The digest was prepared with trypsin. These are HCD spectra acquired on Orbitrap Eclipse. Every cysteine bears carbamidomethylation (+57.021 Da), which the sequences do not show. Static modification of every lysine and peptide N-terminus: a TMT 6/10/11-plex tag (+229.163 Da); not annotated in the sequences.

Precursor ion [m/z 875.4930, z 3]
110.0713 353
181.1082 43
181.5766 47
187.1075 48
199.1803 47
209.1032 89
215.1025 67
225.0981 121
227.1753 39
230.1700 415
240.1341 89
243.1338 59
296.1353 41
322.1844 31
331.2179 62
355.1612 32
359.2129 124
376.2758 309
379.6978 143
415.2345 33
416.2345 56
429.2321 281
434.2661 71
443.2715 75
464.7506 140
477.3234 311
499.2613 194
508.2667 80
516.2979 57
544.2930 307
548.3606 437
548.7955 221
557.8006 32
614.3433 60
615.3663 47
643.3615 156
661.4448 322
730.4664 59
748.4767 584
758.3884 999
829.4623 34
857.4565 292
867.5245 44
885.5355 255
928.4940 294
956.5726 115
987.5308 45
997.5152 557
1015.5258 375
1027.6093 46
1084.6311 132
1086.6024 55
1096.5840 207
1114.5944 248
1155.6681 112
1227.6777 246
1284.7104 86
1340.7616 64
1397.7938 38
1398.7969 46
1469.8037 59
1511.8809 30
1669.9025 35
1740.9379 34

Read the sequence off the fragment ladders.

The neutral mass is 2623.457 Da for the 3+ precursor at m/z 875.4930.

y-ion ladder, read starting at the C-terminus, from H2O plus a proton (19.018):
y1 376.2758: +357.2580 = K(+229.16)
y2 477.3234: +101.0476 = T
y3 548.3606: +71.0372 = A
y4 661.4448: +113.0842 = L/I
y5 748.4767: +87.0319 = S
y6 885.5355: +137.0588 = H
y7 956.5726: +71.0371 = A
y8 1027.6093: +71.0367 = A
y9 1084.6311: +57.0218 = G
y10 1155.6681: +71.0370 = A
y11 1284.7104: +129.0423 = E
y12 1397.7938: +113.0834 = L/I
From the last y ion to the whole peptide (MH+): 1226.67 = a gap, not read here

b ions in order from the N-terminus, measured from a proton (1.007):
b1 359.2129: +358.2056 = E with the terminal +229.16
b2 416.2345: +57.0216 = G
b3 544.2930: +128.0585 = Q
b4 643.3615: +99.0685 = V
b5 758.3884: +115.0269 = D
b6 857.4565: +99.0681 = V
b7 928.4940: +71.0375 = A
b8 1015.5258: +87.0318 = S
b9 1114.5944: +99.0686 = V
b10 1227.6777: +113.0833 = L/I
b11 1340.7616: +113.0839 = L/I
b12 1469.8037: +129.0421 = E

Result: EGQVDVASVLLEAGAAHSLATK, 2623.459 Da (calculated). These steps cannot tell L from I.

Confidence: 0.99
Matched peaks: 110.0713: imm. H, 181.1082: internal AH-CO, 187.1075: internal SV, 199.1803: internal LL-CO, 209.1032: internal AH, 215.1025: internal VD, 225.0981: internal HS, 227.1753: internal LL, 230.1700: tag ion, 243.1338: internal LE, 296.1353: internal AHS, 331.2179: a(1), 359.2129: b(1), 376.2758: y(1), 416.2345: b(2), 434.2661: y(6)-H2O^2, 443.2715: y(6)^2, 477.3234: y(2), 516.2979: a(3), 544.2930: b(3), 548.3606: y(3), 615.3663: a(4), 643.3615: b(4), 661.4448: y(4), 730.4664: y(5)-H2O, 748.4767: y(5), 758.3884: b(5), 829.4623: a(6), 857.4565: b(6), 867.5245: y(6)-H2O, 885.5355: y(6), 928.4940: b(7), 956.5726: y(7), 987.5308: a(8), 997.5152: b(8)-H2O, 1015.5258: b(8), 1027.6093: y(8), 1084.6311: y(9), 1086.6024: a(9), 1096.5840: b(9)-H2O, 1114.5944: b(9), 1155.6681: y(10), 1227.6777: b(10), 1284.7104: y(11), 1340.7616: b(11), 1397.7938: y(12), 1398.7969: y(12) M+1, 1469.8037: b(12)